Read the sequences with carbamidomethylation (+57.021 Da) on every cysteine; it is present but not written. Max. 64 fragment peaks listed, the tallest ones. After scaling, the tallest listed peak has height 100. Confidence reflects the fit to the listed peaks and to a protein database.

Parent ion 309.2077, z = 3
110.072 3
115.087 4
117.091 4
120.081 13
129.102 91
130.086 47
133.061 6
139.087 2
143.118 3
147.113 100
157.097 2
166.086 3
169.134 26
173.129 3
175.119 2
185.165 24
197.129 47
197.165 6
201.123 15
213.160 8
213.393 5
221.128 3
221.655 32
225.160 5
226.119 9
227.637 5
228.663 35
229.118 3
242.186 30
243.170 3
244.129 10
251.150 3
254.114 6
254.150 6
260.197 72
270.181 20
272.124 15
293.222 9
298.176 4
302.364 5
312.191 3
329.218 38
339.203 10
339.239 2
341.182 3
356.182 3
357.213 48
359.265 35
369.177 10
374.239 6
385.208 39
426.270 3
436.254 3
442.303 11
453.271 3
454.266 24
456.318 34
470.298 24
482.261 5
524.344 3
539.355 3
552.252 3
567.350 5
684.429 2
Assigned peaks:
* 147.113 = y(1)
* 129.102 = y(1)-H2O
* 260.197 = y(2)
* 357.213 = b(3)
* 197.129 = int(PV)
* 130.086 = y(1)-NH3
* 329.218 = a(3)
* 359.265 = y(3)
* 228.663 = y(4)++
* 456.318 = y(4)
* 242.186 = b(2)
* 169.134 = int(PV-CO)
* 470.298 = b(4)
* 454.266 = int(KDIP)
* 185.165 = int(VI-CO)
* 201.123 = int(DI-CO)
* 442.303 = a(4)
* 339.203 = b(3)-H2O
* 244.129 = int(KD)
* 213.160 = int(VI)
* 225.160 = b(2)-NH3
* 567.350 = b(5)
* 539.355 = a(5)
* 453.271 = b(4)-NH3
* 243.170 = y(2)-NH3
* 229.118 = int(DI)
* 684.429 = y(6)
Best hit: LKDIPVIK
P(correct): 99%
Mods: none
Molecular formula: C44H80N10O11
Explained intensity: 75%
Cleavages seen: 6 of 7

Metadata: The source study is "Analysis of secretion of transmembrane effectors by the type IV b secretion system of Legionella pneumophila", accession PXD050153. The sample analysed here came from Legionella pneumophila. Cleavage enzyme: trypsin. Run on Q Exactive, fragmented with HCD.